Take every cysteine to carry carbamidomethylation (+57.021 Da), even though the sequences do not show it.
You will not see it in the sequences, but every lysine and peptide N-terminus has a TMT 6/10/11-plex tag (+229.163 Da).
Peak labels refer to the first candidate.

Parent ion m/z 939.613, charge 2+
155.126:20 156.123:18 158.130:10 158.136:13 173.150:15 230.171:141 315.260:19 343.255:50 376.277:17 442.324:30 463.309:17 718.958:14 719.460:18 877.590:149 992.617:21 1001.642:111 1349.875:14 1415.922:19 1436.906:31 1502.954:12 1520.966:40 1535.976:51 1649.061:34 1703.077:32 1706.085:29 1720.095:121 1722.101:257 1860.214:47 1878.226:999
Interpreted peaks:
376.277,y1
463.309,y2
877.590,y4
992.617,y5
1349.875,y6
1436.906,y7
718.958,y7²⁺
1535.976,y8
343.255,b1
442.324,b2
1001.642,b5
1415.922,b7
1502.954,b8
315.260,a1
1878.226,precursor
230.171,whole tag
719.460,y7²⁺ isotope
Possible peptides:
1. LVSKDGKSK - confident, 99%
Chemical formula: C73[13C]16H156N16[15N]4O22
Intensity explained: 73%
Bonds covered: 7 of 8
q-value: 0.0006
Precursor neutral mass: 1877.211 Da

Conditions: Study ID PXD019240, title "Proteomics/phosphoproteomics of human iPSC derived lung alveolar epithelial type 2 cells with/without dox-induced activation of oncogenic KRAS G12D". In terms of species, the sample is from Homo sapiens. The sample: strain: iPSC line with NKX2-1 GFP and SFTPC tdTomato reporters; material: iPSC-derived alveolar epithelial type 2 cells; genotype: doxycycline-inducible KRAS G12D in AAVS1; extract: whole proteome; tmt mix: doxycycline vs vehicle. Proteins were digested with trypsin. Measured on Q Exactive HF-X. Where isotope peaks gave a fragment's charge, it was converted to its singly charged m/z.